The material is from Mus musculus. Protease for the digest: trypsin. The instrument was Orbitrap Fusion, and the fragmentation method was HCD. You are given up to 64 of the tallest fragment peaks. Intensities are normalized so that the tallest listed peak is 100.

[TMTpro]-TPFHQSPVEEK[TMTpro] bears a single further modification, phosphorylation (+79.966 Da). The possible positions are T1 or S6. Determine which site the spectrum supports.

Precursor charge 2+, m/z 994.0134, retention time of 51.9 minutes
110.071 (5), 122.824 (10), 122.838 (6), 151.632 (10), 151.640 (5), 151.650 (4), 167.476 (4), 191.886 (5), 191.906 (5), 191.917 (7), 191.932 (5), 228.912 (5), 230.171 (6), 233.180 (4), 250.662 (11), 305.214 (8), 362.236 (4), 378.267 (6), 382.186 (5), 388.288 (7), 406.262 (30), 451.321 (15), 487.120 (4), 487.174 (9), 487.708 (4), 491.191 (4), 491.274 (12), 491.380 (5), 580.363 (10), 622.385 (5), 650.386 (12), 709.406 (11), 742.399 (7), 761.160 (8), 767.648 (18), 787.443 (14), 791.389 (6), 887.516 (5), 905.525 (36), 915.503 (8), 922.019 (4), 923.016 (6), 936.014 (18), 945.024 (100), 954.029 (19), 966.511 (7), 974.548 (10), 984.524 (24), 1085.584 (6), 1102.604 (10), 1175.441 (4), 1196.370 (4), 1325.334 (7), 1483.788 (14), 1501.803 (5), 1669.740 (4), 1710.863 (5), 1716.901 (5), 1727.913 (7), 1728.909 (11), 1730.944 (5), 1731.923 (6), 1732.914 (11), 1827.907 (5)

There is a fit between b1+ at 406.262, b3+ at 650.386 and b4+ at 787.443 and S6, and none between b1+ at 406.262, b3+ at 650.386 and b4+ at 787.443 and T1. Assigned site S6: [TMTpro]-TPFHQS[Phospho]PVEEK[TMTpro].

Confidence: 99%
Explained peaks: 945.02 [p-H3PO4++] | 905.53 [y5+] | 406.26 [b1+] | 984.52 [b6-H3PO4+] | 451.32 [y1+] | 787.44 [b4+] | 1483.79 [y10-H3PO4+] | 650.39 [b3+] | 709.41 [y3+] | 580.36 [y2+] | 1102.60 [y7-H3PO4+] | 974.55 [y6-H3PO4+] | 305.21 [intact tag] | 915.50 [b5+] | 742.40 [y10-H3PO4++] | 791.39 [y10++] | 378.27 [a1+] | 887.52 [y5-H2O+] | 382.19 [internal PFH] | 110.07 [imm H] | 622.39 [a3+]